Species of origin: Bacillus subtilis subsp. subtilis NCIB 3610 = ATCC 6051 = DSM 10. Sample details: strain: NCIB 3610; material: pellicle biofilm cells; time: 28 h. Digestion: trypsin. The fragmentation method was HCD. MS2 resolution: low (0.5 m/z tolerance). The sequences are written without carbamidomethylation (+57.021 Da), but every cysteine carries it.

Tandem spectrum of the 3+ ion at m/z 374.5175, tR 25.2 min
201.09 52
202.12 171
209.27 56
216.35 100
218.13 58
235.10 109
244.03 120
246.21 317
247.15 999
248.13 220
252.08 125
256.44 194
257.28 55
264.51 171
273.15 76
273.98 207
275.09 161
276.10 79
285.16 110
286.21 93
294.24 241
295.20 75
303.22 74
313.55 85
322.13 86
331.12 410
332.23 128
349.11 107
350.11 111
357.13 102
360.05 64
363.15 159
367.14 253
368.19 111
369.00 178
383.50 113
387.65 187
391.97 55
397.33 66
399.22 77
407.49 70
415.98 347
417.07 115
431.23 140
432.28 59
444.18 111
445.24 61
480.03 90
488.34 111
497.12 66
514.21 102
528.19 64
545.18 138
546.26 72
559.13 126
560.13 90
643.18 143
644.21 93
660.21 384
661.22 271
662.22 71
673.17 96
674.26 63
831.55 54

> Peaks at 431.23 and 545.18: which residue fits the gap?
Spacing 113.95 -> asparagine (N), residue mass 114.04.

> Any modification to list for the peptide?
No modifications to list.

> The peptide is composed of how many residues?
Residues: 9.

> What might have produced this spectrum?
QYGLDNHFK
Probability correct: 0.99
Also possible: nothing close

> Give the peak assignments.
273.15 y4²⁺, 273.98 b2-H2O, 294.24 y2, 331.12 y5²⁺ or b3-H2O, 349.11 b3, 387.65 y6²⁺, 415.98 y7²⁺, 431.23 y3, 488.34 b8²⁺ or y8-H2O²⁺, 497.12 y8²⁺, 528.19 y4-NH3, 545.18 y4, 660.21 y5

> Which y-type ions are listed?
y2, y3, y4, y5, y6, y7 and y8.

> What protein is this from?
Xylose isomerase (xylA, P0CI80), residues 262 to 270.